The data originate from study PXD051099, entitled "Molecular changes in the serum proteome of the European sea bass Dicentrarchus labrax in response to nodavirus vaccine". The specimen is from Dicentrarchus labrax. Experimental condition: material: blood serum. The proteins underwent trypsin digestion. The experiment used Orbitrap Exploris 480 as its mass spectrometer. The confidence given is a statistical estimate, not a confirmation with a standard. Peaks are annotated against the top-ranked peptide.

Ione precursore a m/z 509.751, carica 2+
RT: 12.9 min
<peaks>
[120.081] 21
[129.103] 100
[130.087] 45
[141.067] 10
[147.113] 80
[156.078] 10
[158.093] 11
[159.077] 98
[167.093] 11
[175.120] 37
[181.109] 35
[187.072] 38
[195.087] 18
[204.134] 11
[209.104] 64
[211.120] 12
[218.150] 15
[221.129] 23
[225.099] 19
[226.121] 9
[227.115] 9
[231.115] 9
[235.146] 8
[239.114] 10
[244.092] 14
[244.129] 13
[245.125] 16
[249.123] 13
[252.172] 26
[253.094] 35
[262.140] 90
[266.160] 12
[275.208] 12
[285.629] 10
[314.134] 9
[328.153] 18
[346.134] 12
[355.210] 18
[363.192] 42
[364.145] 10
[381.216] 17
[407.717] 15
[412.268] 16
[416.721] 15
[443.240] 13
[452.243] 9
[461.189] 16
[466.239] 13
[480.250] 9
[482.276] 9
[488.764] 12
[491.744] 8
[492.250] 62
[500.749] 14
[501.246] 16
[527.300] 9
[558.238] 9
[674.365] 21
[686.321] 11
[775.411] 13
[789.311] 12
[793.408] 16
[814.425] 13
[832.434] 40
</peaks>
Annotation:
y1 +K	147.113
y2 +K	275.208
y3 +H	412.268
y4 +D	527.300
y5 +F	674.365
y6 +T	775.411
y7 +G	832.434
y7++	416.721
y8++ +A	452.243
b2 +DA	187.072
b3 +G	244.092
y1-H2O	129.103
y1-NH3	130.087
y7-H2O	814.425
y7-H2O++	407.717
a2	159.077
p-H2O++	500.749
F immonium	120.081
p-H2O++ isotope	501.246
Plausible peptides: {"DAGTFDHKK": "high"}
PTMs: none
Elemental formula: C44H67N13O15
Calculated mass: 1017.4880 Da
Intensity explained: 41%
Bonds covered: 8 of 8
Protein match: Parvalbumin (LOC127356073, A0A8C4DZQ1)